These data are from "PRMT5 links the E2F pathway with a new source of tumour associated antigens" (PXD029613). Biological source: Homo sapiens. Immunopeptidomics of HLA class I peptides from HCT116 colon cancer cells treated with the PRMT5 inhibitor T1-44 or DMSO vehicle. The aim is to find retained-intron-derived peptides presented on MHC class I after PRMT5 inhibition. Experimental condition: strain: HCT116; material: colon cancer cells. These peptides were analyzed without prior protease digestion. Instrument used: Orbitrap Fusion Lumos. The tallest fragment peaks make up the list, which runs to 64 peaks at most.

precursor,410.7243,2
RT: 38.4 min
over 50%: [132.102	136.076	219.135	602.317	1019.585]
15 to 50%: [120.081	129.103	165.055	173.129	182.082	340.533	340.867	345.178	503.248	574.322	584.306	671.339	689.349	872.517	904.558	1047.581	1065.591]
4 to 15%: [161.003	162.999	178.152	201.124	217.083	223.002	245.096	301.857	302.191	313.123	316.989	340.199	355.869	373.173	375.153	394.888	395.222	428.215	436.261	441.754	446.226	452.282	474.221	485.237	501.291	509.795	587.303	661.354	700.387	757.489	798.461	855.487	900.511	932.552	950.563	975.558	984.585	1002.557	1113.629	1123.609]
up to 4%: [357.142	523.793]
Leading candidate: KTDTGVSL
ID confidence: 0.99
Next best: none close
Theoretical neutral mass: 819.4338 Da
Precursor error: +0.3 ppm
Bonds covered: 5 of 7
From protein: Growth/differentiation factor 15 (GDF15, Q99988)
Residues: 287-294
Species: Homo sapiens
Stretches of unproven order: K1-D3
Annotated peaks:
132.10: y1
219.14: y2
345.18: b3
446.23: b4
503.25: b5
602.32: b6
689.35: b7
201.12: y2-H2O
428.22: b4-H2O
485.24: b5-H2O
584.31: b6-H2O
671.34: b7-H2O
574.32: a6
661.35: a7
373.17: int. DTGV
375.15: int. TDTG